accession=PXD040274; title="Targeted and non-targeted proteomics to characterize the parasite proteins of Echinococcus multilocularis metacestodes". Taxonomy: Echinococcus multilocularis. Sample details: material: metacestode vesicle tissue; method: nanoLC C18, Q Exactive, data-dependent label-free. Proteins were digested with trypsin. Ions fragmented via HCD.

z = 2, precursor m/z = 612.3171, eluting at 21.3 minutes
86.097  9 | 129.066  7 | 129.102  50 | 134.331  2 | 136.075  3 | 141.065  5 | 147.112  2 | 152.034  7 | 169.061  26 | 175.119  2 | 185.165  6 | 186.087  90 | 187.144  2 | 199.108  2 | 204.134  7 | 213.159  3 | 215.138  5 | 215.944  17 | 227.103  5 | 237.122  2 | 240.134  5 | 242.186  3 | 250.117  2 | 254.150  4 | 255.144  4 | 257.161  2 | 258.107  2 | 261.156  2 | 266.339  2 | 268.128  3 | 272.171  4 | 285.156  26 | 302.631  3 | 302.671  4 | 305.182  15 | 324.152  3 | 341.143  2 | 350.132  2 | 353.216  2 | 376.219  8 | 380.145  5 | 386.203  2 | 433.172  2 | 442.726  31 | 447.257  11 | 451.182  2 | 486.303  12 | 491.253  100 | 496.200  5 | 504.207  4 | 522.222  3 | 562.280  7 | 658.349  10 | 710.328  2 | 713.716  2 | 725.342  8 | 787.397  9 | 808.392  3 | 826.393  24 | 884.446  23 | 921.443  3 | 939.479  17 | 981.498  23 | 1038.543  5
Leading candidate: GQVITYDAATGK (almost certain, 99%)
Modifications: none
Elemental formula: C53H86N14O19
Theoretical neutral mass: 1222.6194 Da
Matched intensity: 52%
Identified fragments:
- b2, 186.09
- y1-H2O, 129.10
- b2-NH3, 169.06
- b3, 285.16
- y8, 826.39
- y9, 939.48
- y3, 305.18
- y5, 447.26
- Imm-L/I, 86.10
- y7, 725.34
- y4, 376.22
- y6, 562.28
- y2, 204.13
- VI-CO internal, 185.17
- y10, 1038.54
- TYD internal, 380.15
- IT internal, 215.14
- b3-NH3, 268.13
- VI internal, 213.16
- Imm-Y, 136.08
- y8-H2O, 808.39
- TYDA internal, 451.18
- a3, 257.16
- DAA internal, 258.11
- YDA internal, 350.13
- IT-CO internal, 187.14
- y1, 147.11
Likely interfering peptide: LKPPEGDTLPR [z=2] - y1 175.12, b2 242.19, y2 272.17, y4 486.30, y6 658.35, y7 787.40, y8 884.45, y9 981.50